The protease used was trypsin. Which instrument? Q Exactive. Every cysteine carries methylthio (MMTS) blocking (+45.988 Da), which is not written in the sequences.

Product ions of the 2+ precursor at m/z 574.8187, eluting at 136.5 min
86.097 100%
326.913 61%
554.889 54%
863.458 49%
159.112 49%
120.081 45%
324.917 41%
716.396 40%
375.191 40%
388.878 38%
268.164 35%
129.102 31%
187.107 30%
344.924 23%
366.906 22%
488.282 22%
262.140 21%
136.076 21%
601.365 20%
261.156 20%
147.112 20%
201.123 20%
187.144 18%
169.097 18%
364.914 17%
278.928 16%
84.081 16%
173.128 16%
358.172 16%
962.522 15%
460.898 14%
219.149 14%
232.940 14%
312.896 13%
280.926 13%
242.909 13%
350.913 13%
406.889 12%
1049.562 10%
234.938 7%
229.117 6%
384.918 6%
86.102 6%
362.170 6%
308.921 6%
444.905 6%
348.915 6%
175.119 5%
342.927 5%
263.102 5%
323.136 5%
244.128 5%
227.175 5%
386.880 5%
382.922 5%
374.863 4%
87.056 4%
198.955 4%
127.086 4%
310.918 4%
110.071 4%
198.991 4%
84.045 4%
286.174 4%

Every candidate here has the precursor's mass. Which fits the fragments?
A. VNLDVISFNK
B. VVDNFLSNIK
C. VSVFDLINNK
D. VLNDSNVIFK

C, i.e. VSVFDLINNK. Matched b and y ions: 3 for A, 2 for B, 10 for C and 2 for D.

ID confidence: firm, 99%
Explained peaks:
147.112: y1
261.156: y2
488.282: y4
601.365: y5
716.396: y6
863.458: y7
962.522: y8
1049.562: y9
187.107: b2
286.174: b3
129.102: y1-H2O
244.128: y2-NH3
358.172: y3-NH3
169.097: b2-H2O
268.164: b3-H2O
159.112: a2
201.123: int DL-CO
227.175: int LI
229.117: int DL
263.102: int FD
362.170: int VFD
84.081: immonium K-NH3
86.097: immonium L/I
87.056: immonium N
120.081: immonium F